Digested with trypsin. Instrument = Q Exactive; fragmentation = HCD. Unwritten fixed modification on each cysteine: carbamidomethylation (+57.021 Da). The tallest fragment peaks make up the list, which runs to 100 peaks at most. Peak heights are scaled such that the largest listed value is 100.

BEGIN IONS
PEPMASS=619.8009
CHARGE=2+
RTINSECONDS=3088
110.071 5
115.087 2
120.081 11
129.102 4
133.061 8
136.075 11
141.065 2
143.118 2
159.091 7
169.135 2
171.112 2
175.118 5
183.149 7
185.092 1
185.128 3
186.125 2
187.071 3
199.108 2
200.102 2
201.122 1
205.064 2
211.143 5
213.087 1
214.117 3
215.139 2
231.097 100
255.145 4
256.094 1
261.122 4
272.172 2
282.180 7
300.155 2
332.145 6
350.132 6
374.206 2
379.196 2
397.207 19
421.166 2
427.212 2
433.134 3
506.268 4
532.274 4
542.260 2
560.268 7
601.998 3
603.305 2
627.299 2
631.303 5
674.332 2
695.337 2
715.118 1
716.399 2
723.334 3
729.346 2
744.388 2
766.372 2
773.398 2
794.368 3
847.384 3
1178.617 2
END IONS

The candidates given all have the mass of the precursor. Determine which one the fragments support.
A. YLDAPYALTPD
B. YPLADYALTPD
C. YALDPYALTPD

B - YPLADYALTPD.

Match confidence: 0.99
Fragment annotation: imm Y at 136.075, internal TP-28 at 171.112, internal PL-28 at 183.149, internal LA at 185.128, internal AD at 187.071, internal TP at 199.108, internal PL at 211.143, y2-18 at 213.087, internal LT at 215.139, y2 at 231.097, b2 at 261.122, internal PLA at 282.180, internal LAD at 300.155, y3 at 332.145, internal ADY at 350.132, b3 at 374.206, internal PLAD at 397.207, y4-18 at 427.212, a5 at 532.274, b5-18 at 542.260, b5 at 560.268, internal PLADYA at 631.303, a6 at 695.337, b6 at 723.334, a7 at 766.372, b7 at 794.368, y8-18 at 847.384